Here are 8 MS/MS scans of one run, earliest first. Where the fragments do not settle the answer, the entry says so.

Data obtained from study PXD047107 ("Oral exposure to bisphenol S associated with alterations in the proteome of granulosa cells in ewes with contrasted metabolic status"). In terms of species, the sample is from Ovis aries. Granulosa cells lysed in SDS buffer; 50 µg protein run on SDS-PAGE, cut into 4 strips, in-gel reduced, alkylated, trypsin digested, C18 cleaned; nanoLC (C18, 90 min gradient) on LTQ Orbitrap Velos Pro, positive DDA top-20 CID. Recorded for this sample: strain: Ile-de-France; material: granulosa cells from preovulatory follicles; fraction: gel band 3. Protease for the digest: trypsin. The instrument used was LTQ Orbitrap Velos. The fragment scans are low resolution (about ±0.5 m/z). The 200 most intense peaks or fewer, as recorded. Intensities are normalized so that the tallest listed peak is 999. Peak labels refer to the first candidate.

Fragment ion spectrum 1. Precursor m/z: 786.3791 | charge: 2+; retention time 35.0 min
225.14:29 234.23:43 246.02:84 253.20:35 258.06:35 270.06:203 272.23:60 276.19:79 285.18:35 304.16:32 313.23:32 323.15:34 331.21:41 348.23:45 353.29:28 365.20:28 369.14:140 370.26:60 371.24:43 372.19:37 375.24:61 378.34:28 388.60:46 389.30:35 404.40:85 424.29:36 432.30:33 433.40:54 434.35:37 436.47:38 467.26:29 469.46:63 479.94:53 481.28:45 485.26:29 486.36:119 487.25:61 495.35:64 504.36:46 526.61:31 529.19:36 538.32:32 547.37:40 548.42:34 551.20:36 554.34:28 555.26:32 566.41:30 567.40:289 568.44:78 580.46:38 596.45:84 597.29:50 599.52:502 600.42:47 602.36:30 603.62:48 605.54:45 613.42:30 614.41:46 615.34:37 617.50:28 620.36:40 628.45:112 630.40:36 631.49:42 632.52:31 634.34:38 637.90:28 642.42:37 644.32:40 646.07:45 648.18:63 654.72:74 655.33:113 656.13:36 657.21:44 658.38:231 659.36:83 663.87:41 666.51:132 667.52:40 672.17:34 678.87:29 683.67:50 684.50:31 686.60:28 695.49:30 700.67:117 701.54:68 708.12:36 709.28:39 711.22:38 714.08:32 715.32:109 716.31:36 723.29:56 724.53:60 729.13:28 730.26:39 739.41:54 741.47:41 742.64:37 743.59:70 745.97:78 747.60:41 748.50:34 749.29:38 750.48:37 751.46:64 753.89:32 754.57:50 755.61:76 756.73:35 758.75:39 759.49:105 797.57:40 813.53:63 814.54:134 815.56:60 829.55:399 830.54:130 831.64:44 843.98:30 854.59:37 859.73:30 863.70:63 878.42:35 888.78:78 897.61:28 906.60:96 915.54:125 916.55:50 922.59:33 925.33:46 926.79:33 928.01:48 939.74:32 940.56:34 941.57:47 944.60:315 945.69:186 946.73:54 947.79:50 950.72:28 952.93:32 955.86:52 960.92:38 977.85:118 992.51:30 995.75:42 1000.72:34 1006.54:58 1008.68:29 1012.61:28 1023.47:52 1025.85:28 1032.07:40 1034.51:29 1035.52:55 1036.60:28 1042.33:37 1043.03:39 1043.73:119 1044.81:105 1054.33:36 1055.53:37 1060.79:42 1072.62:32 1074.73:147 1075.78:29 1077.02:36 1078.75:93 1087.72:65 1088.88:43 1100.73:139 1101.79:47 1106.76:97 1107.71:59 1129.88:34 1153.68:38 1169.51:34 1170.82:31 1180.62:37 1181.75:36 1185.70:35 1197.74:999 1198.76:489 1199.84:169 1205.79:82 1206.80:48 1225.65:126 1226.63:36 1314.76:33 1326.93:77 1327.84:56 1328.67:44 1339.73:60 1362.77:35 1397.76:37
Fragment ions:
| m/z | ion |
|---|---|
| 276.19 | y2 |
| 404.40 | y3 |
| 567.40 | y4 |
| 666.51 | y5 |
| 829.55 | y6 |
| 944.60 | y7 |
| 1043.73 | y8 |
| 1100.73 | y9 |
| 1197.74 | y10 |
| 599.52 | y10++ |
| 375.24 | b3 |
| 628.45 | b6 |
| 906.60 | b8 |
| 1397.76 | b12 |
| 568.44 | y4 isotope |
| 667.52 | y5 isotope |
| 830.54 | y6 isotope |
| 945.69 | y7 isotope |
| 1101.79 | y9 isotope |
| 1198.76 | y10 isotope |
Call: AC[+71.0371]EPGVDYVYKTR
ID confidence: more likely than not

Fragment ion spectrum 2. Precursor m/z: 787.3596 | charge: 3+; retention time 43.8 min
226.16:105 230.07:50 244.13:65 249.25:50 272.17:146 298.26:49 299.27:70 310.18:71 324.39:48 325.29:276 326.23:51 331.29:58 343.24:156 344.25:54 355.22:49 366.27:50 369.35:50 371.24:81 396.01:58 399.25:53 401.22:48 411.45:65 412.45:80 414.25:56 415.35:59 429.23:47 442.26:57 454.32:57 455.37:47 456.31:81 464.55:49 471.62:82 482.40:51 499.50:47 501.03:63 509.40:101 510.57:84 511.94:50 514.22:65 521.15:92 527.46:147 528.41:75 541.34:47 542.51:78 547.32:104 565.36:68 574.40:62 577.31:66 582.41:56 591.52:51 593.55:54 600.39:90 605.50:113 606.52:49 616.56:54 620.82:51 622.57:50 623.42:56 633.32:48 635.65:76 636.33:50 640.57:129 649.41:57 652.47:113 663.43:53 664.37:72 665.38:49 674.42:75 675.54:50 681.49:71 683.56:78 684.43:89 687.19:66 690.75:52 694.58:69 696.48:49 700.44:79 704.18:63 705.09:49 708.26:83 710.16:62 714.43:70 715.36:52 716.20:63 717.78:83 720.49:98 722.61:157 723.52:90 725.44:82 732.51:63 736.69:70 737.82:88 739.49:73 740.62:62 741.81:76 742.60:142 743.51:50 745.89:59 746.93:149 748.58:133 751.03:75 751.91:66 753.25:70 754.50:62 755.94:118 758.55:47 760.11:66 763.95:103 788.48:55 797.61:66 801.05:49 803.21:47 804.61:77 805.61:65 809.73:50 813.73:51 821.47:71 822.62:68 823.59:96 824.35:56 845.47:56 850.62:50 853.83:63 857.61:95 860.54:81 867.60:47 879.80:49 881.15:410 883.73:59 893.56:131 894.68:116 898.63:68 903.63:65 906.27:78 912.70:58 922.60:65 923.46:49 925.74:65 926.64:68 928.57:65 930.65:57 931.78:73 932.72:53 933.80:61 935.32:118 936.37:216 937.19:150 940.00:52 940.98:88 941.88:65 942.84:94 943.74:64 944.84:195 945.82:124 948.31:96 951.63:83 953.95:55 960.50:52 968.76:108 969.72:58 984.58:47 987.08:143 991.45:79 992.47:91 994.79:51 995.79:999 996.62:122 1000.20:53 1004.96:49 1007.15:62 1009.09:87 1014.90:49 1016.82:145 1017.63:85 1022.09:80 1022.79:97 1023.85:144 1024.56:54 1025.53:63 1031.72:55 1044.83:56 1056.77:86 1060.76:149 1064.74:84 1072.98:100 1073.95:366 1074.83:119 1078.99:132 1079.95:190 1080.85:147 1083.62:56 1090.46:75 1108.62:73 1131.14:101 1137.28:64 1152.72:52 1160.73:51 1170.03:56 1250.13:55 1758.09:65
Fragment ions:
| m/z | ion |
|---|---|
| 605.50 | y5 |
| 720.49 | y6 |
| 821.47 | y7 |
| 881.15 | y15++ |
| 944.84 | y16++ |
| 995.79 | y17++ |
| 1073.95 | y19++ |
| 1131.14 | y20++ |
| 272.17 | b3 |
| 371.24 | b4 |
| 600.39 | b6 |
| 942.84 | b17++ |
| 244.13 | a3 |
| 343.24 | a4 |
| 606.52 | y5 isotope |
Call: VDGVTQNSN[+0.9840]FQNSFTDQDSKK
ID confidence: about even
Alternative assignments: VDGVTQNSNFQN[+0.9840]SFTDQDSKK (less likely); VDGVTQN[+0.9840]SNFQNSFTDQDSKK (less likely); VDGVTQNSNFQ[+0.9840]NSFTDQDSKK (less likely)
Same sequence; the site is what is uncertain.

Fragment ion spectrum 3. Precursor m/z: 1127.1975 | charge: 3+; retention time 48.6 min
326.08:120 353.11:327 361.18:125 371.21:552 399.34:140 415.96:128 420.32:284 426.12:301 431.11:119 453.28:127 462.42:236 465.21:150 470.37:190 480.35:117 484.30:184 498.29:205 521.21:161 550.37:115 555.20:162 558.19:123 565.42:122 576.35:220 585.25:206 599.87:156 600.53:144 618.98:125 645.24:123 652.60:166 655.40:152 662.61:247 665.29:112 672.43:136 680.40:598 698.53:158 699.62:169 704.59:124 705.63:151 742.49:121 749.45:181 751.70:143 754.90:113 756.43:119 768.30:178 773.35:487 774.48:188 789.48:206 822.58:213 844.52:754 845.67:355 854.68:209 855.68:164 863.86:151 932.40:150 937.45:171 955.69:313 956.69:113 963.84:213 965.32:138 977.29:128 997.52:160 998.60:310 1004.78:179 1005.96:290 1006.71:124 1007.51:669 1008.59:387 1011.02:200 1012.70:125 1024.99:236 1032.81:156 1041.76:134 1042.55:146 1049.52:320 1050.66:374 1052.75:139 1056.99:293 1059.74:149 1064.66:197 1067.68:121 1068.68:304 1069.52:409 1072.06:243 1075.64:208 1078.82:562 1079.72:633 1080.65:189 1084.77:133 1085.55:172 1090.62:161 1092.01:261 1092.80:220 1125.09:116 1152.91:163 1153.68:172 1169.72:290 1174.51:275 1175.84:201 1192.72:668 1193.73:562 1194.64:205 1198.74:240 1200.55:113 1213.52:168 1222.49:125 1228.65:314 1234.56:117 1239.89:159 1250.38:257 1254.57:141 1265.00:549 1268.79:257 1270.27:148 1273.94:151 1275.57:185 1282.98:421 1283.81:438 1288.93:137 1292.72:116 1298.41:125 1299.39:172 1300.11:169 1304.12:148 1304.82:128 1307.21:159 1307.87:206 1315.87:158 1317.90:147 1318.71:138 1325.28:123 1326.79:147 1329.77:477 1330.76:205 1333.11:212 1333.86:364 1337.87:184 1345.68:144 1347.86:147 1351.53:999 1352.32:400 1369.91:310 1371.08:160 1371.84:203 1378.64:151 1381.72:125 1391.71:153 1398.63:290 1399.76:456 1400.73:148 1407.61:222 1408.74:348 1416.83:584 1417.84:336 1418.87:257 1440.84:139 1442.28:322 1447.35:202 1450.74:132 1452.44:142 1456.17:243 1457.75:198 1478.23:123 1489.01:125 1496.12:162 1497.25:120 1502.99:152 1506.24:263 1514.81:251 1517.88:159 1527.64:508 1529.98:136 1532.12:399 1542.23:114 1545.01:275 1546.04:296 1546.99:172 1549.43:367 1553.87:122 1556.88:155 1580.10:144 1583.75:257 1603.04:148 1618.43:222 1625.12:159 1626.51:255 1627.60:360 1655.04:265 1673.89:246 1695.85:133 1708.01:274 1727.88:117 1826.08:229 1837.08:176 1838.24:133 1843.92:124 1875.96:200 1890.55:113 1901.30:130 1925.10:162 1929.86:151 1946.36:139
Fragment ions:
| m/z | ion |
|---|---|
| 371.21 | y3 |
| 470.37 | y4 |
| 773.35 | y6 |
| 844.52 | y7 |
| 1007.51 | y8 |
| 1192.72 | y10 |
| 1329.77 | y11 |
| 1416.83 | y12 |
| 1545.01 | y13 |
| 1708.01 | y14 |
| 1837.08 | y15 |
| 1049.52 | y18++ |
| 1213.52 | y21++ |
| 1307.21 | y23++ |
| 1407.61 | y25++ |
| 1450.74 | y26++ |
| 1532.12 | y27++ |
| 1626.51 | y29++ |
| 480.35 | b4 |
| 680.40 | b6 |
| 955.69 | b9 |
| 1068.68 | b10 |
| 1169.72 | b11 |
| 1282.98 | b12 |
| 1369.91 | b13 |
| 1268.79 | b23++ |
| 1050.66 | b10-H2O |
| 854.68 | b8 or y14++ |
| 1078.82 | y9 or b29+++ |
| 774.48 | y6 isotope |
| 845.67 | y7 isotope |
| 956.69 | b9 isotope |
| 1008.59 | y8 isotope |
| 1193.73 | y10 isotope |
| 1330.76 | y11 isotope |
| 1371.08 | b13 isotope |
| 1417.84 | y12 isotope |
| 1546.04 | y13 isotope |
| 1838.24 | y15 isotope |
Call: KSTYSLSSTLTLSSSEYQSHNAYAC[+57.0215]E[+14.0157]VSHK
ID confidence: highly likely

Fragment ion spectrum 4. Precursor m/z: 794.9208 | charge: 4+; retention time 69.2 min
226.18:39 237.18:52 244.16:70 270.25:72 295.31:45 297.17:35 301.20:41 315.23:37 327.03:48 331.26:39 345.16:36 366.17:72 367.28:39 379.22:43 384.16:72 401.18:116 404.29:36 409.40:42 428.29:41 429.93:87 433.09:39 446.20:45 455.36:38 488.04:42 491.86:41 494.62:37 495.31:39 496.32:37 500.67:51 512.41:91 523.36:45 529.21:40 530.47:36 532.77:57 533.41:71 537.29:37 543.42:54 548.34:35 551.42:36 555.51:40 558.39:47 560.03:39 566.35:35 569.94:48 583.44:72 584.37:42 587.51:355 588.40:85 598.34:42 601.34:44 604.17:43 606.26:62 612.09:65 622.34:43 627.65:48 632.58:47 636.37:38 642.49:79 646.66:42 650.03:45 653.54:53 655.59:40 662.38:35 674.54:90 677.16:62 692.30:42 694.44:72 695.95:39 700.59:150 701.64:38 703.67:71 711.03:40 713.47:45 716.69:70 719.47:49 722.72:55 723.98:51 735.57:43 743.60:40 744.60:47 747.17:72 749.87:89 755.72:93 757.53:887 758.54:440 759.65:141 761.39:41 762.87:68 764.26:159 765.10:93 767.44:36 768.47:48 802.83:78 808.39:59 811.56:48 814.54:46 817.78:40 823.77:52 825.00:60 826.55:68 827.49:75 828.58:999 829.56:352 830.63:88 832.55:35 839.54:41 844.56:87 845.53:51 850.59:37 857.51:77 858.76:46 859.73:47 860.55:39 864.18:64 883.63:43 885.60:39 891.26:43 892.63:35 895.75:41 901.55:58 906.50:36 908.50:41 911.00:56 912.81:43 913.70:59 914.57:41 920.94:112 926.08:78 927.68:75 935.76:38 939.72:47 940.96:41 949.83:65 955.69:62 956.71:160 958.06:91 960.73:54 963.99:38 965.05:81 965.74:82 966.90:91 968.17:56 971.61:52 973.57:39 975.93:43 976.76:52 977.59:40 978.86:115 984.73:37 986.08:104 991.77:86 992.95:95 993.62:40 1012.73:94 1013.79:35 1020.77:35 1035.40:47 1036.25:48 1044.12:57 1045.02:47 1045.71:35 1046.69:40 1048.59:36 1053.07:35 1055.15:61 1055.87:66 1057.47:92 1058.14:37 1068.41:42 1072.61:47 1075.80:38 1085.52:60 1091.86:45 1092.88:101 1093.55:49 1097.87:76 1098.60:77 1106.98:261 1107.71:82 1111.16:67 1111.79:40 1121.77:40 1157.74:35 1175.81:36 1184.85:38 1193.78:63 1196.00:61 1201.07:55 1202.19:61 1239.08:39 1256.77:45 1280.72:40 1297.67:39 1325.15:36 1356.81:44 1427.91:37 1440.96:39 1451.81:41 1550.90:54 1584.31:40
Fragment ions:
| m/z | ion |
|---|---|
| 401.18 | y3 |
| 587.51 | y5 |
| 700.59 | y6 |
| 757.53 | y7 |
| 828.58 | y8 |
| 965.74 | y9 |
| 1193.78 | y11 |
| 674.54 | y18+++ |
| 978.86 | y27+++ |
| 244.16 | b3 |
| 315.23 | b4 |
| 601.34 | b7 |
| 857.51 | b9 |
| 956.71 | b10 |
| 1356.81 | b14 |
| 992.95 | b19++ |
| 1057.47 | b20++ |
| 1106.98 | b21++ |
| 512.41 | y4-H2O or b6-H2O |
| 588.40 | y5 isotope |
| 701.64 | y6 isotope |
| 758.54 | y7 isotope |
| 829.56 | y8 isotope |
Call: AATASQAK[+57.0215]AVLSAEQLRDDEVHAGLGELLR
ID confidence: more likely than not

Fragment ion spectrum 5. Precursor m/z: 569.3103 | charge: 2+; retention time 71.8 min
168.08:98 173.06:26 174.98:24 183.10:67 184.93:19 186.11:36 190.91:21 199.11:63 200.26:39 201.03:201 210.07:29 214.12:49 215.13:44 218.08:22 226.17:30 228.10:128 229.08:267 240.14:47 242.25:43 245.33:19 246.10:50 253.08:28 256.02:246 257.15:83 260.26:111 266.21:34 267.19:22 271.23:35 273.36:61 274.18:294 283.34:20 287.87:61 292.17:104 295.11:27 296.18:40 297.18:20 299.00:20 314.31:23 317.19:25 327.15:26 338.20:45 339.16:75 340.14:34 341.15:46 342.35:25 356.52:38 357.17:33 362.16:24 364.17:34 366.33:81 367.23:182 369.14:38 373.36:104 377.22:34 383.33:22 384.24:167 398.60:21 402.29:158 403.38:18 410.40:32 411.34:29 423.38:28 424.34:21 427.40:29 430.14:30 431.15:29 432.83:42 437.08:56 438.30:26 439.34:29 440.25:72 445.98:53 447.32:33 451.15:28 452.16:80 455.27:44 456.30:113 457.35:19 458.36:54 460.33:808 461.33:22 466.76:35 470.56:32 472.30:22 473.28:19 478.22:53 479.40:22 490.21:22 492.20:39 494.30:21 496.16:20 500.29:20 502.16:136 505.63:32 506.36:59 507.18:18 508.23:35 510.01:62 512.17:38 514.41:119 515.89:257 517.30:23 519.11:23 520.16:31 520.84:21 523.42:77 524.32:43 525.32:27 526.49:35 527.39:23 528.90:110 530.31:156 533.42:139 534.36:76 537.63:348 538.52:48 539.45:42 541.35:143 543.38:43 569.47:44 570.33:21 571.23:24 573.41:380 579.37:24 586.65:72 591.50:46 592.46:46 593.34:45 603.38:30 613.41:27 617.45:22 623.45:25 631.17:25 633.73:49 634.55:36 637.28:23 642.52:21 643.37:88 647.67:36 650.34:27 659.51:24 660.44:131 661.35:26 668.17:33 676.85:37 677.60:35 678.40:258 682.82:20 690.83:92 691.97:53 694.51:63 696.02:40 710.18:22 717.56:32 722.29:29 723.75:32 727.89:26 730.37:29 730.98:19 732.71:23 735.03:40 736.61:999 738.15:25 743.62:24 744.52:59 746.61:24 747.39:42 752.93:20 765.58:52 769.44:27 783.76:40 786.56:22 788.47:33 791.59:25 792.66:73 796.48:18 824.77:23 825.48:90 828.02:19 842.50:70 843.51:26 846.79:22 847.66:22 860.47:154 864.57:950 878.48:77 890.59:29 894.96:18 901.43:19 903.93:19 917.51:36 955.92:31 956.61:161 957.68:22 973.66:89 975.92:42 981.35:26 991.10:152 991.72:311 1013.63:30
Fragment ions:
| m/z | ion |
|---|---|
| 260.26 | y2 |
| 373.36 | y3 |
| 460.33 | y4 |
| 573.41 | y5 |
| 736.61 | y6 |
| 864.57 | y7 |
| 274.18 | b2 |
| 402.29 | b3 |
| 678.40 | b5 |
| 878.48 | b7 |
| 991.72 | b8 |
| 256.02 | b2-H2O |
| 384.24 | b3-H2O |
| 660.44 | b5-H2O |
| 860.47 | b7-H2O |
| 973.66 | b8-H2O |
| 403.38 | b3 isotope |
| 461.33 | y4 isotope |
Call: [+57.0215]-DTQYLSLIK
ID confidence: about even
Alternative assignments: D[+57.0215]TQYLSLIK (less likely)
Same sequence; the site is what is uncertain.

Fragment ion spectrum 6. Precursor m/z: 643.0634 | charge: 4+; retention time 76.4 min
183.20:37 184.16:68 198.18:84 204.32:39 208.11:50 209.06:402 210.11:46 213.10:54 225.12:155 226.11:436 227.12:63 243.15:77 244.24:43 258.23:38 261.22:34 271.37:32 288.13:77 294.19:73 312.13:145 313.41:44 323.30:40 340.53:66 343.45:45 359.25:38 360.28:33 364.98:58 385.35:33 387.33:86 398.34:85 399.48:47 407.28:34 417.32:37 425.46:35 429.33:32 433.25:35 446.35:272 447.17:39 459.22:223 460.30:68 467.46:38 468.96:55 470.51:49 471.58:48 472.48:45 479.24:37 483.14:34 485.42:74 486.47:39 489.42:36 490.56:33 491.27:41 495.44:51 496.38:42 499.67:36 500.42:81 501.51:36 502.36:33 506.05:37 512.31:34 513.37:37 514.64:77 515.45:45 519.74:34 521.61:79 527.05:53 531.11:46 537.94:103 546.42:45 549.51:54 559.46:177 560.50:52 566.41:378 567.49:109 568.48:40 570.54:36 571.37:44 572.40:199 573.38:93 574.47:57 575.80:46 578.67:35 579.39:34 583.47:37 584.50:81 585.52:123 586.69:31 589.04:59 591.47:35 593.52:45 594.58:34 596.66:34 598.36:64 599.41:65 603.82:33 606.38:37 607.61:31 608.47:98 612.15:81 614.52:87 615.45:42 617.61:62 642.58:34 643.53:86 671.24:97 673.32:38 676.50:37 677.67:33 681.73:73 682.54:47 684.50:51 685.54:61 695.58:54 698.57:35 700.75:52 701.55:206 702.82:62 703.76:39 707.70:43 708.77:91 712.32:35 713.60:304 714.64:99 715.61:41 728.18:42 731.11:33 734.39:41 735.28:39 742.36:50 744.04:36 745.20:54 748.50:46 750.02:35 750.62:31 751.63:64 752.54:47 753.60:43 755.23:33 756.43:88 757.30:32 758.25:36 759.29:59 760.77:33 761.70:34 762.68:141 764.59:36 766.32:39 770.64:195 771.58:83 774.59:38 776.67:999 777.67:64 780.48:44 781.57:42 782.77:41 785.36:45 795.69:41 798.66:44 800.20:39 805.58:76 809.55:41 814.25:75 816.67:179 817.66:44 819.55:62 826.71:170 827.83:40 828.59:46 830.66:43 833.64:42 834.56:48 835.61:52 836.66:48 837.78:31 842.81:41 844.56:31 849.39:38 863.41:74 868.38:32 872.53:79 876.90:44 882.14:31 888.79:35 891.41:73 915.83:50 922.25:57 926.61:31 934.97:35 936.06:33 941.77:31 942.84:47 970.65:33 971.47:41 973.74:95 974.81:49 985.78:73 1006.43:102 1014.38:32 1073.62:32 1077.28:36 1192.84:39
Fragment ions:
| m/z | ion |
|---|---|
| 446.35 | y4 |
| 559.46 | y5 |
| 701.55 | y7 |
| 816.67 | y8 |
| 776.67 | y22+++ |
| 785.36 | b6 |
| 585.52 | b16+++ |
| 1006.43 | b19++ |
| 708.77 | b20+++ |
| 225.12 | b2-H2O |
| 226.11 | b2-NH3 or b4-H2O++ |
| 671.24 | b12++ or b19+++ |
| 447.17 | y4 isotope |
| 560.50 | y5 isotope |
| 817.66 | y8 isotope |
Call: NKPEDYQGGRTGEAIVDAALSALR with a calcium ion in place of two protons (+37.947 Da) (unlocalised)
ID confidence: highly likely

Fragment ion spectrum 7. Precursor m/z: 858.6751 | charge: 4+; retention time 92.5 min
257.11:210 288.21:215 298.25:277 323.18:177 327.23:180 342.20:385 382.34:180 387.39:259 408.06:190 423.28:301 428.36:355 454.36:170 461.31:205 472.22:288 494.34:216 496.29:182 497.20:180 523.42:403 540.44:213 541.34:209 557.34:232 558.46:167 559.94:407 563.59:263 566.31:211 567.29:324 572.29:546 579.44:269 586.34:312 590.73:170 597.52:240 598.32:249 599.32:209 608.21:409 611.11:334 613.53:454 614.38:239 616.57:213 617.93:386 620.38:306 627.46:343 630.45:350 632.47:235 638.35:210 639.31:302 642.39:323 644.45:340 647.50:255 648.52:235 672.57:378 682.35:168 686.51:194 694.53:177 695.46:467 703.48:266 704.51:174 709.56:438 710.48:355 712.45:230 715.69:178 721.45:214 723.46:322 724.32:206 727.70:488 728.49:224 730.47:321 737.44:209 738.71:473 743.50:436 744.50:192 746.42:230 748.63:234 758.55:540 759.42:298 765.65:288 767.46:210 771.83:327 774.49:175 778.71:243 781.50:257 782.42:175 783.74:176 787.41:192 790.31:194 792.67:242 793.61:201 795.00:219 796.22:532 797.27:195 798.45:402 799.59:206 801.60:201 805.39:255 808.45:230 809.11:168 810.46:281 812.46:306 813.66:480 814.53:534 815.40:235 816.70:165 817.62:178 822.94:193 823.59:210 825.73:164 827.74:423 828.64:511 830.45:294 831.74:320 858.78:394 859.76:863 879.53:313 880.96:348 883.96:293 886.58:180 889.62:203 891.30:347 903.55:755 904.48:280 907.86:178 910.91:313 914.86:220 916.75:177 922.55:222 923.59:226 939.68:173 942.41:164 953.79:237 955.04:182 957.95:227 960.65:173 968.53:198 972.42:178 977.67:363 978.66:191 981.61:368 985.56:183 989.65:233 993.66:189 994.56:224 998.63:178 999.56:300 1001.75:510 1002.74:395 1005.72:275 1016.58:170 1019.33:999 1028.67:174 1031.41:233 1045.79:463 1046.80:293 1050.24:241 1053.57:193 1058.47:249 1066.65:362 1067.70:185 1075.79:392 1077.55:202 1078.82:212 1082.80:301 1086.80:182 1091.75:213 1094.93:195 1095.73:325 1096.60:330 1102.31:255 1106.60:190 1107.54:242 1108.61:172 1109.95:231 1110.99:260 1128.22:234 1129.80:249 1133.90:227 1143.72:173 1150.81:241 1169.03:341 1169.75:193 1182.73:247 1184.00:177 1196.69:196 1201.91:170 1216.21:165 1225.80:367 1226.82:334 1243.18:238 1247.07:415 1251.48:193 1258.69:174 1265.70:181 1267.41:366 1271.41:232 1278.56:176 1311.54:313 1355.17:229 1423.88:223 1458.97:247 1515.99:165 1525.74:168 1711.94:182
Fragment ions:
| m/z | ion |
|---|---|
| 461.31 | y4 |
| 758.55 | y7 |
| 1225.80 | y11 |
| 617.93 | y16+++ |
| 1019.33 | y18++ |
| 1075.79 | y19++ |
| 1169.03 | y21++ |
| 1247.07 | y23++ |
| 831.74 | y23+++ |
| 1311.54 | y24++ |
| 903.55 | y25+++ |
| 298.25 | b3 |
| 723.46 | b6 |
| 810.46 | b7 |
| 1095.73 | b30+++ or b10 |
| 759.42 | y7 isotope |
| 1226.82 | y11 isotope |
Call: ALIDM[+15.9949]YSEGVADLGEMIMHLPLC[+57.0215]PPAEKDAK as its M+1 isotope
ID confidence: highly likely

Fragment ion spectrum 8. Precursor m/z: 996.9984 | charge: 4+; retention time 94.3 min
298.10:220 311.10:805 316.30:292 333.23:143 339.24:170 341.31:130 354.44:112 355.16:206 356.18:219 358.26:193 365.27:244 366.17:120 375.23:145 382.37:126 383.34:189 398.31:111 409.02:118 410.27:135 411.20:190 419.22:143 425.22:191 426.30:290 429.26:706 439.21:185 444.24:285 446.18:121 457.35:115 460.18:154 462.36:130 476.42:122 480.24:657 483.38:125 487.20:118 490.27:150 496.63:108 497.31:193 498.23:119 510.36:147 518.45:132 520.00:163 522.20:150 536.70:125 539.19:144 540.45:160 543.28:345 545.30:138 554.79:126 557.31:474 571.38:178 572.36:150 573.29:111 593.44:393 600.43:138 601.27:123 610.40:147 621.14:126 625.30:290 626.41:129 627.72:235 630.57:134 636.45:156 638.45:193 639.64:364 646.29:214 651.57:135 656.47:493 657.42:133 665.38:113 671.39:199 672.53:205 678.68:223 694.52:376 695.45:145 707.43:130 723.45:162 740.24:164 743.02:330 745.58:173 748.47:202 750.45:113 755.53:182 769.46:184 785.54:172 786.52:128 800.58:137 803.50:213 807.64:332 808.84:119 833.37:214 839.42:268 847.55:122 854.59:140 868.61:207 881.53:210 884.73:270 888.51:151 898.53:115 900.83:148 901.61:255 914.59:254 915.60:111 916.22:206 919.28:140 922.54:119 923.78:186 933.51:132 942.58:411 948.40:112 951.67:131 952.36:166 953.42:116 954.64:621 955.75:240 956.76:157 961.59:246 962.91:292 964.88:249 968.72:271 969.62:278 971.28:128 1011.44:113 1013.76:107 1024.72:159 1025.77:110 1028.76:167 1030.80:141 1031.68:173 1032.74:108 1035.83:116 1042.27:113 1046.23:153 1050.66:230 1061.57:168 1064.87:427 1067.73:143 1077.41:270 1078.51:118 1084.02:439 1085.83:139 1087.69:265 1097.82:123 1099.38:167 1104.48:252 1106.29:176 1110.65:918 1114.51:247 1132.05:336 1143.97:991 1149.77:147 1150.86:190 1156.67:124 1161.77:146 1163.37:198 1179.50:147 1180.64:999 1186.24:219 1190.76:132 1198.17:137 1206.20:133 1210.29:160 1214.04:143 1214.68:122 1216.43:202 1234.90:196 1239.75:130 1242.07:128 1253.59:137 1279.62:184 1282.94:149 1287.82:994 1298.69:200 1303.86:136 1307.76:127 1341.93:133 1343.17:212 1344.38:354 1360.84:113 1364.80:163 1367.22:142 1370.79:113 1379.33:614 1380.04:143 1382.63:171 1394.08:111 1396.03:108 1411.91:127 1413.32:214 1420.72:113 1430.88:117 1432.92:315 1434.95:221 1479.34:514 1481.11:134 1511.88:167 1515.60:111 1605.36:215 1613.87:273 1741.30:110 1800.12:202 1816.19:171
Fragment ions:
| m/z | ion |
|---|---|
| 333.23 | y3 |
| 480.24 | y4 |
| 593.44 | y5 |
| 694.52 | y6 |
| 807.64 | y7 |
| 954.64 | y8 |
| 1613.87 | y14 |
| 1085.83 | y18++ |
| 1149.77 | y20++ |
| 1379.33 | y24++ |
| 1110.65 | y29+++ |
| 358.26 | b3 |
| 429.26 | b4 |
| 557.31 | b5 |
| 656.47 | b6 |
| 785.54 | b7 |
| 1298.69 | b12 |
| 1214.68 | b22++ |
| 462.36 | y4-H2O |
| 638.45 | b6-H2O |
| 1186.24 | b21++ or y31+++ |
| 657.42 | b6 isotope |
| 695.45 | y6 isotope |
| 955.75 | y8 isotope |
Call: IDEAQVEQDAQALFQAGELKWGTDEEKFITIFGTR as its M+1 isotope
ID confidence: more likely than not
Alternative assignments: IDEAQVEQDAQALFQ[+0.9840]AGELKWGTDEEKFITIFGTR (less likely)
A deamidated peptide is hard to tell from a heavier isotope of the unmodified one.